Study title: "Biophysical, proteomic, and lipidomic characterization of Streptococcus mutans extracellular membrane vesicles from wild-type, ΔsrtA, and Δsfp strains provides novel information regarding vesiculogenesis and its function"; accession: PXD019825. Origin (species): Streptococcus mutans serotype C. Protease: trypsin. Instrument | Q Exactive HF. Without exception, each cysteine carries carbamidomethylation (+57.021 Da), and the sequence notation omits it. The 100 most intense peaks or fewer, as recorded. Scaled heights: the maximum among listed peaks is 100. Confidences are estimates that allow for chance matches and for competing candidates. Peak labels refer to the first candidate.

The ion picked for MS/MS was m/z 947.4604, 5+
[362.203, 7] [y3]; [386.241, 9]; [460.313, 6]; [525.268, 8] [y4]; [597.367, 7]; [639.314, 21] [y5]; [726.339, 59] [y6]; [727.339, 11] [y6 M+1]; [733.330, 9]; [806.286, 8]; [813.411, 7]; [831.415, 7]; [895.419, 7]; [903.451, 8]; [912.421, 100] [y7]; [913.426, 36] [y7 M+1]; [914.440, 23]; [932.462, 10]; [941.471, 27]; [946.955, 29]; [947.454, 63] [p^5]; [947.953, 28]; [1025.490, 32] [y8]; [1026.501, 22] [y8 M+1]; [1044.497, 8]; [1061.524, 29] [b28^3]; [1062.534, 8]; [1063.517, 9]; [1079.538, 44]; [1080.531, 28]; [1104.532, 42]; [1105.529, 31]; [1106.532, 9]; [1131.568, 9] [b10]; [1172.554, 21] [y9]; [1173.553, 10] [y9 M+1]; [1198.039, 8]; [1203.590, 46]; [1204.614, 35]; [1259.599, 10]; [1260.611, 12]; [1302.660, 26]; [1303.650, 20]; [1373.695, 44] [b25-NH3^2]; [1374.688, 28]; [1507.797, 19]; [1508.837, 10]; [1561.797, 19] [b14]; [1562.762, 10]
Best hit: VTVVFYGDHLPGLYPESAFKKDPDSQYQTDYFIWSNYNTK (60%); or VTVVFYGDHLPGLYPESAFKKDPNSQYQTDYFIWSNYNTK with an M+1 precursor (30%)
Different peptides fit this precursor.
Probably mixed in: ELDKPTFTFPTICSNCSAGTAIAVVYNDDHSLLK (4+), giving y4 460.313, y5 597.367, y8 941.471, b9 1079.538, y9 1104.532, y10 1203.590, y11 1302.660